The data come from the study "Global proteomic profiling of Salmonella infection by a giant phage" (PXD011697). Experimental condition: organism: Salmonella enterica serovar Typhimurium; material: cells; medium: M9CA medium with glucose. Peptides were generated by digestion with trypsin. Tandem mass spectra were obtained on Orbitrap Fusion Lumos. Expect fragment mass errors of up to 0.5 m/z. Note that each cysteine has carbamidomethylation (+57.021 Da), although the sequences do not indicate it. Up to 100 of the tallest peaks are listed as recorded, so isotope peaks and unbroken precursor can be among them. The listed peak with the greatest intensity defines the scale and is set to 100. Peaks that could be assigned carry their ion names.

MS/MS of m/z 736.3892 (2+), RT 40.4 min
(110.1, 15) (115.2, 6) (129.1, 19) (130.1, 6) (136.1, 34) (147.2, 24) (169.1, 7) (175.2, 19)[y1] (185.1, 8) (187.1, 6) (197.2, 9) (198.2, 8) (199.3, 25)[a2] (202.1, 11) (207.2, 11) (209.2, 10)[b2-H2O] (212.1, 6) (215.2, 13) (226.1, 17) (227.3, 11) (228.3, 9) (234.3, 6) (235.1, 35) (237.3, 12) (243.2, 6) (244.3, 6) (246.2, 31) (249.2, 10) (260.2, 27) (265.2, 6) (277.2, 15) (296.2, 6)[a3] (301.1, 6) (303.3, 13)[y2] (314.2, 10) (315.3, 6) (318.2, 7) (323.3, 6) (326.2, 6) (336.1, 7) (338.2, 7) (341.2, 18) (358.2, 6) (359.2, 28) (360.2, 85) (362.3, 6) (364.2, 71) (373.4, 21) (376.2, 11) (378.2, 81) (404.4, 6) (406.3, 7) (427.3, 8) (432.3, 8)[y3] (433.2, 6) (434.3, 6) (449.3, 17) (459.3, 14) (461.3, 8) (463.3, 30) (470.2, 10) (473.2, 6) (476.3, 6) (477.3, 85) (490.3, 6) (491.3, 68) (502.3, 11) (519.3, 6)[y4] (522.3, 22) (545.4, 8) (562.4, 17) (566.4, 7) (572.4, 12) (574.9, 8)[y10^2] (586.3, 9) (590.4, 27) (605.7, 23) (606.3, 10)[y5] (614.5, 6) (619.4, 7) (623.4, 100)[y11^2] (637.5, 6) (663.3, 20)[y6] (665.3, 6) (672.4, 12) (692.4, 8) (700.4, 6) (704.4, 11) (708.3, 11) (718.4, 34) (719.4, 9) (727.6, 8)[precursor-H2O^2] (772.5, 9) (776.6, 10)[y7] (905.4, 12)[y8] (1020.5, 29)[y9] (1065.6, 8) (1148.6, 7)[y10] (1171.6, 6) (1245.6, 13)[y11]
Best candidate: IIPQDELGSSEKR
Assignment confidence: 0.99
Mods: none
Molecular formula: C62H106N18O23
Calculated monoisotopic mass: 1470.7678 Da
Share of listed intensity explained: 19%
Bond coverage: 11 of 12
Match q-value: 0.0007
Measured neutral mass: 1470.764 Da
Order not fixed by the main ion series: none